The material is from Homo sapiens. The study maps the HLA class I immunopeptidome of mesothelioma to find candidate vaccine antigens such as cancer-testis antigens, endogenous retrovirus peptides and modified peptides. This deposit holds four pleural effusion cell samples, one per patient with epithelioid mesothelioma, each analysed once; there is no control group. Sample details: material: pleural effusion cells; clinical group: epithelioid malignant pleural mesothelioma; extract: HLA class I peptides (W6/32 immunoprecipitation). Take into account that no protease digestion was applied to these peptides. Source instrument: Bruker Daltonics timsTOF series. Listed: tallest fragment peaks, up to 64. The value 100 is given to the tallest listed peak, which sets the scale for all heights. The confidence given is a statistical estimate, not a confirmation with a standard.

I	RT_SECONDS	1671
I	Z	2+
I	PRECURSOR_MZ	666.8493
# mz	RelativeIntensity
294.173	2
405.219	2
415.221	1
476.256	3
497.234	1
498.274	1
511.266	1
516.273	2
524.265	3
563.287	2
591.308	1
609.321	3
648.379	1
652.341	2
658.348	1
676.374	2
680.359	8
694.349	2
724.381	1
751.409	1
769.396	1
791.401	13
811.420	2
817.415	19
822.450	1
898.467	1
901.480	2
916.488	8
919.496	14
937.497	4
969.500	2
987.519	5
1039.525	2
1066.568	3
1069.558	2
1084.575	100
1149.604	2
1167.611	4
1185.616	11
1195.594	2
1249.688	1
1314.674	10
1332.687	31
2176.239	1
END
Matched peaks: y2 (294.173) | PAVH internal (405.219) | PAVHA internal (476.256) | b5-H2O (498.274) | b10-H2O(2+) (511.266) | b5 (516.273) | PAVHAS internal (563.287) | y5-H2O (591.308) | y5 (609.321) | prec-NH3(2+) (658.348) | y6 (680.359) | b7 (724.381) | b8 (811.420) | y7 (817.415) | y8-H2O (898.467) | y8 (916.488) | y9-H2O (969.500) | y9 (987.519) | b10 (1039.525) | y10-H2O (1066.568) | y10 (1084.575) | b11-H2O (1149.604) | b11 (1167.611) | y11 (1185.616) | prec (1332.687)
First choice: FTPAVHASLDKF
Confidence in the match: very high
Modified residues: none; Backbone bonds with an ion: 10 of 11; Observed mass: 1331.684 Da